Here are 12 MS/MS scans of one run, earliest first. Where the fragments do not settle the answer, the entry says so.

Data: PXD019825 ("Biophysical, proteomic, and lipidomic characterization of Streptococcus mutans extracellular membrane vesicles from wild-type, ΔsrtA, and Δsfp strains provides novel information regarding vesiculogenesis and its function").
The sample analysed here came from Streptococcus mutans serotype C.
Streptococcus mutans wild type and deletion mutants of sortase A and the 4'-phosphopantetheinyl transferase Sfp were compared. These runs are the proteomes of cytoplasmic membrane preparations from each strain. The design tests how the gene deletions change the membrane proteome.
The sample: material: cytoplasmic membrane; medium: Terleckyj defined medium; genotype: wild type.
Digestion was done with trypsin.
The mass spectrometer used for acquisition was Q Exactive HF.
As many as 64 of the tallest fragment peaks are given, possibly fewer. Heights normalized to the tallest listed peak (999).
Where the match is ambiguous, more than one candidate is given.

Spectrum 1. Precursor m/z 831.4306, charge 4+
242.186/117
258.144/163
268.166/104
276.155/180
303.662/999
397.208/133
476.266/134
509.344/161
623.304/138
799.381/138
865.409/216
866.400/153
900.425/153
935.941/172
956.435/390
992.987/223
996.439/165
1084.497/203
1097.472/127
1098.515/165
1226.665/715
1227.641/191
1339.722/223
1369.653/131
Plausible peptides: {"KLPAVETLGSTEIIASDKTGTLTMNQM(+15.99)TVEK": 0.90}
Assigned peaks: 276.155: y2; 476.266: y4; 623.304: y5; 865.409: y7; 996.439: y8; 900.425: y16^2+; 935.941: y17^2+; 242.186: b2; 509.344: b5; 1226.665: b12; 1339.722: b13; 258.144: y2-H2O; 268.166: internal PAV; 397.208: internal PAVE

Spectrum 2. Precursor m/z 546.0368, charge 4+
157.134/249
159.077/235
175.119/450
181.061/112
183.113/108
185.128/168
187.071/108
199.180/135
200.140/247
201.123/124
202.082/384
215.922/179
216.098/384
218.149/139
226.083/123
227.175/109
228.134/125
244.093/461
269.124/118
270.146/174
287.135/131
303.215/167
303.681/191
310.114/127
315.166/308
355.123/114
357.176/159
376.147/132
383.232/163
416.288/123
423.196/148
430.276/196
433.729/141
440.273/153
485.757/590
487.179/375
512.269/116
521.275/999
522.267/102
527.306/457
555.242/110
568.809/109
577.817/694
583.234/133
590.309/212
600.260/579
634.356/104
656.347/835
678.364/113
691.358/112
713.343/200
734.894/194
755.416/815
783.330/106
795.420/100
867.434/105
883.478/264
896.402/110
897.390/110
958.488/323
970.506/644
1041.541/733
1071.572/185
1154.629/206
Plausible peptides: {"NEDQLLSNIIASQVESHKR": 0.99}
Assigned peaks: 175.119: y1; 303.215: y2; 440.273: y3; 527.306: y4; 656.347: y5; 755.416: y6; 883.478: y7; 970.506: y8; 485.757: y8^2+; 1041.541: y9; 521.275: y9^2+; 1154.629: y10; 577.817: y10^2+; 634.356: y11^2+; 734.894: y13^2+; 244.093: b2; 487.179: b4; 600.260: b5; 713.343: b6; 433.729: y7-NH3^2+; 512.269: y9-H2O^2+; 568.809: y10-H2O^2+; 226.083: b2-H2O; 583.234: b5-NH3; 896.402: b8-H2O; 897.390: b8-NH3; 216.098: a2; 157.134: internal IA-CO; 159.077: internal AS; 183.113: internal LS-H2O; 185.128: internal IA; 199.180: internal LL-CO; 200.140: internal NI-CO; 201.123: internal LS; 202.082: internal SN; 227.175: internal LL; 228.134: internal NI; 269.124: internal ASQ-H2O; 287.135: internal ASQ; 315.166: internal LSN; 357.176: internal DQL

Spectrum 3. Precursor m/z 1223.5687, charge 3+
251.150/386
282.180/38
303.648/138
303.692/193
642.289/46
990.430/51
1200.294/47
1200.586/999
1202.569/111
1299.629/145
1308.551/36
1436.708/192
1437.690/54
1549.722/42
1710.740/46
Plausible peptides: {"LHPLAC(+57.02)EAYNADFDGDQMAIHVPLSEEAQAEAR": 0.60}
Assigned peaks: 990.430: y9; 1200.586: y11; 1299.629: y12; 1436.708: y13; 251.150: b2; 282.180: internal PLA; 642.289: internal PLAC(+57.02)EA

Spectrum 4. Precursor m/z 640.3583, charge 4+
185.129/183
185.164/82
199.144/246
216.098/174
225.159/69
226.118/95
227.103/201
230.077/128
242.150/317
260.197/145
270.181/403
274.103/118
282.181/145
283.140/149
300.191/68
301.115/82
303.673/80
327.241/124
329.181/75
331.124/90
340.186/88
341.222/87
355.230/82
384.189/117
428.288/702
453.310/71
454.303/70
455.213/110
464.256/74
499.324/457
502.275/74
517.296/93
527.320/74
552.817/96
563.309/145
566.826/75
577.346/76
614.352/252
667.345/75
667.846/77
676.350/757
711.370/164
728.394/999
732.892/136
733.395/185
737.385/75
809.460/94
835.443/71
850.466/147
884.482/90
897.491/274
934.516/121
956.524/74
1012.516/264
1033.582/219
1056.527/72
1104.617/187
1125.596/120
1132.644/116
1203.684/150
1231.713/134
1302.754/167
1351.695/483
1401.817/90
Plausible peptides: {"VVTNLQALGHVVAVTGDGVNDAPALK": 0.90}
Assigned peaks: 260.197: y2; 428.288: y4; 499.324: y5; 614.352: y6; 728.394: y7; 884.482: y9; 1056.527: y11; 199.144: b2; 300.191: b3; 527.320: b5; 1033.582: b10; 517.296: b10^2+; 1132.644: b11; 566.826: b11^2+; 1231.713: b12; 1302.754: b13; 1401.817: b14; 711.370: y7-NH3; 809.460: y8-H2O; 282.181: b3-H2O; 230.077: internal GDG; 242.150: internal ALG; 270.181: internal VVA; 274.103: internal TGD; 301.115: internal NDA; 329.181: internal TNL; 331.124: internal TGDG

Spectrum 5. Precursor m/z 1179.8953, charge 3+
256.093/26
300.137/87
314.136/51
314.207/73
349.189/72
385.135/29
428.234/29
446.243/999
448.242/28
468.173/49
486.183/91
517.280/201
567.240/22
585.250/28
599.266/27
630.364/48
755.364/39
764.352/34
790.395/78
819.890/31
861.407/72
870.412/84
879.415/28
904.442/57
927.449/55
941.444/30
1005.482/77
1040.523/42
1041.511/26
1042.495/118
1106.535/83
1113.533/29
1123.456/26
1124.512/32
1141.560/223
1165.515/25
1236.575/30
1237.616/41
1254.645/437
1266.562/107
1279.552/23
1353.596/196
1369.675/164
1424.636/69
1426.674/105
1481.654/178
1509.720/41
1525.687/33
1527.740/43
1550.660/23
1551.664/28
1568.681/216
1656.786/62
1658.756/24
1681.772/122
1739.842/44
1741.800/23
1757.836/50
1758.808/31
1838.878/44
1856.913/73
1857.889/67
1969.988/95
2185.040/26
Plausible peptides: {"TIVFNTNHDVLDGTETVISGASC(+57.02)TTNC(+57.02)LAPMAK": 0.99}
Assigned peaks: 349.189: y3; 446.243: y4; 517.280: y5; 630.364: y6; 904.442: y8; 1005.482: y9; 1106.535: y10; 1266.562: y11; 1353.596: y12; 1424.636: y13; 1481.654: y14; 1568.681: y15; 1681.772: y16; 941.444: y18^2+; 314.207: b3; 1042.495: b9; 1141.560: b10; 1254.645: b11; 1369.675: b12; 1527.740: b14; 1656.786: b15; 1757.836: b16; 879.415: b16^2+; 1856.913: b17; 1969.988: b18; 428.234: y4-H2O; 1550.660: y15-H2O; 1551.664: y15-NH3; 1237.616: b11-NH3; 1509.720: b14-H2O; 755.364: b14-H2O^2+; 819.890: b15-H2O^2+; 1739.842: b16-H2O; 870.412: b16-H2O^2+; 1838.878: b17-H2O; 300.137: internal APM

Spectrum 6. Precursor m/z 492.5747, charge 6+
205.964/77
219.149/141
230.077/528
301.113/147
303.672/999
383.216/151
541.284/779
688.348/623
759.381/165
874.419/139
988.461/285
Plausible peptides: {"NDPELGKYWASLGDGIFVNDAFGTAHR": 0.90}
Assigned peaks: 383.216: y3; 541.284: y5; 688.348: y6; 759.381: y7; 874.419: y8; 988.461: y9; 230.077: b2; 301.113: internal NDA

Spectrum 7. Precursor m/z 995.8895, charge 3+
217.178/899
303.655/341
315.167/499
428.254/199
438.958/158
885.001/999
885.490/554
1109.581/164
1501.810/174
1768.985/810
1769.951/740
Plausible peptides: {"LSNLIEVTAYIPGIGHNLQEHSVVLIR": 0.60}
Assigned peaks: 1501.810: y13; 1768.985: y16; 885.001: y16^2+; 315.167: b3; 428.254: b4

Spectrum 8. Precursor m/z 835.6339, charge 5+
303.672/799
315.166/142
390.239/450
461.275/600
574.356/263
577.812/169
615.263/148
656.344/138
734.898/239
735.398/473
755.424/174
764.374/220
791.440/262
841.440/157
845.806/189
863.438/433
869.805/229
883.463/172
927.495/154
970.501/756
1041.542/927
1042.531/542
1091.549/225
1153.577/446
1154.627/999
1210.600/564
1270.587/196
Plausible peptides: {"YILAIESSC(+57.02)DETSVAILKNEDQLLSNIIASQVESHKR": 0.90}
Assigned peaks: 656.344: y5; 755.424: y6; 883.463: y7; 970.501: y8; 1041.542: y9; 1154.627: y10; 577.812: y10^2+; 734.898: y13^2+; 791.440: y14^2+; 845.806: y22^3+; 390.239: b3; 461.275: b4; 574.356: b5; 315.166: internal LSN

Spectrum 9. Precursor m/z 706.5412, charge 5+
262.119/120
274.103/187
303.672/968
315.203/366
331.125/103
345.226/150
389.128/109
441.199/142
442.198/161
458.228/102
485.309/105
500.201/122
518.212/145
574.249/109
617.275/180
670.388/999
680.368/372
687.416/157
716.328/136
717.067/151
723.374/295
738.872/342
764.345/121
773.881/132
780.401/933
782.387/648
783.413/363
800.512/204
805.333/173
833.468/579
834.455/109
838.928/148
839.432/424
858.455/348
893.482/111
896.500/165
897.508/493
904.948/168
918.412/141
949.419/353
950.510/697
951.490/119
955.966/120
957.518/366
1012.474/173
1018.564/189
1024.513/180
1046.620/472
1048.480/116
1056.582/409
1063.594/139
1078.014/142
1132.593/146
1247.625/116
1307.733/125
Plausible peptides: {"SEVSDVFNAVIDGTDATMLSGESANGKYPVEAVR": 0.90}
Assigned peaks: 345.226: y3; 670.388: y6; 1018.564: y9; 1132.593: y10; 738.872: y14^2+; 782.387: y15^2+; 838.928: y16^2+; 518.212: b5; 617.275: b6; 764.345: b7; 949.419: b9; 1048.480: b10; 773.881: y15-NH3^2+; 500.201: b5-H2O; 274.103: internal DGT; 389.128: internal DGTD
Probable second peptide in the scan: AGLEGFDDIFTGPSAVAFSNEDVVAPAK (4+), giving 315.203: y3; 485.309: y5; 805.333: b8; 918.412: b9; 1247.625: y12

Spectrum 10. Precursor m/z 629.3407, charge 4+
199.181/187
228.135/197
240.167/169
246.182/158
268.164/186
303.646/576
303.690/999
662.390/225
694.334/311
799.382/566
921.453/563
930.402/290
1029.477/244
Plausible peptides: {"QGVQGITDLITSPGLINLDFADVK": 0.60}
Assigned peaks: 246.182: y2; 694.334: y6; 921.453: y8; 799.382: b8; 268.164: internal PGL

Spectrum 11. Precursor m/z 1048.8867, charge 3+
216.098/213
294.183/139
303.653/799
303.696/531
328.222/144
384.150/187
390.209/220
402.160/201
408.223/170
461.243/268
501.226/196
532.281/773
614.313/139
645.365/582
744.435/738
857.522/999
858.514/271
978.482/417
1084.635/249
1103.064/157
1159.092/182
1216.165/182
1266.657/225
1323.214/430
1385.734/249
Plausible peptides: {"ADSQVITLLLQVLDDGRLTDGQGNTINFK": 0.90}
Assigned peaks: 294.183: y2; 408.223: y3; 461.243: y8^2+; 978.482: y9; 1159.092: y21^2+; 402.160: b4; 501.226: b5; 614.313: b6; 390.209: y3-H2O; 384.150: b4-H2O; 328.222: internal ITL

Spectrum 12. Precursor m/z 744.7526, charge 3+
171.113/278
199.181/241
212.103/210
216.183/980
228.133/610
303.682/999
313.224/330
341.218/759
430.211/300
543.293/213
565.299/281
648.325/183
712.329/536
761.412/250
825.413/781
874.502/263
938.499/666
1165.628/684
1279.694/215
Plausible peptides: {"LGGLIAPNFAIGAVLLM(+15.99)EFAAK": 0.90}
Assigned peaks: 565.299: y5; 712.329: y6; 825.413: y7; 938.499: y8; 1165.628: y11; 171.113: b2; 228.133: b3; 341.218: b4; 761.412: y7-CH4SO; 874.502: y8-CH4SO; 313.224: a4; 212.103: internal PN; 430.211: internal APNF; 543.293: internal PNFAI